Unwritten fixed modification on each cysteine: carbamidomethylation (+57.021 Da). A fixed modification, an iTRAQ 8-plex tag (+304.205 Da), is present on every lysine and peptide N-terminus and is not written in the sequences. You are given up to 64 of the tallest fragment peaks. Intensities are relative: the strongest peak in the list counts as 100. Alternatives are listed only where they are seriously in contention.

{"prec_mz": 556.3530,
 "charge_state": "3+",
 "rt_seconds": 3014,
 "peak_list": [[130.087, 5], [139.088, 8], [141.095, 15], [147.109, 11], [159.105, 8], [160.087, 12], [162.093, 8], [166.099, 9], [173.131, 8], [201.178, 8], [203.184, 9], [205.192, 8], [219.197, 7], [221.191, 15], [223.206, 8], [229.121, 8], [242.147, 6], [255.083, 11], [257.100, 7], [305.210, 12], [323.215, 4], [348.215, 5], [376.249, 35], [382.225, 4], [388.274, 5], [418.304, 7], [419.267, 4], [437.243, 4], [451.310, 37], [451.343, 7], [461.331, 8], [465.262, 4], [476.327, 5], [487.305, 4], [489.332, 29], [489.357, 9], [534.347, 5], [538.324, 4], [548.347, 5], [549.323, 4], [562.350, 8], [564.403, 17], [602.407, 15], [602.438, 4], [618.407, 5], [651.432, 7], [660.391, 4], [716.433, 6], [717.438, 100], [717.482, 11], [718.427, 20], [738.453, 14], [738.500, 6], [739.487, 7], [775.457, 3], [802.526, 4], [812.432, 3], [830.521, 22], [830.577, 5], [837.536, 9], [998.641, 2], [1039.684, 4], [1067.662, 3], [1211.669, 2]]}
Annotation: {"451.310": "y1", "564.403": "y2", "651.432": "y3", "738.453": "y4", "837.536": "y5", "419.267": "y5++", "376.249": "b1", "489.332": "b2", "602.407": "b3", "717.438": "b4", "830.521": "b5", "461.331": "a2", "802.526": "a5", "305.210": "intact tag"}
What it could be:
- ALIDIVSSLK, very strong, 99%
Modifications: only the fixed ones
Chemical formula: C62[13C]14H135N17[15N]2O21
Bond coverage: 9 of 9
Source protein: Acyl-CoA 6-desaturase (Fads2, Q9Z0R9)
Residues: 422-431
Observed mass: 1666.037 Da

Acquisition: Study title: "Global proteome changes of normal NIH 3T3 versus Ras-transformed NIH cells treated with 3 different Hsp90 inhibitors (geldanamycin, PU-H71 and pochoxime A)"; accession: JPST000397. The sample derives from Mus musculus. Recorded for this sample: material: cultured fibroblast cells; time: 24 h treatment; medium: DMEM with 10% fetal bovine serum; mixed in run: normal NIH-3T3 and Ras-transformed NIH-3T3 cells treated with vehicle (DMSO), geldanamycin, PU-H71 or pochoxime A. enzyme=trypsin. These spectra were measured on TripleTOF 5600.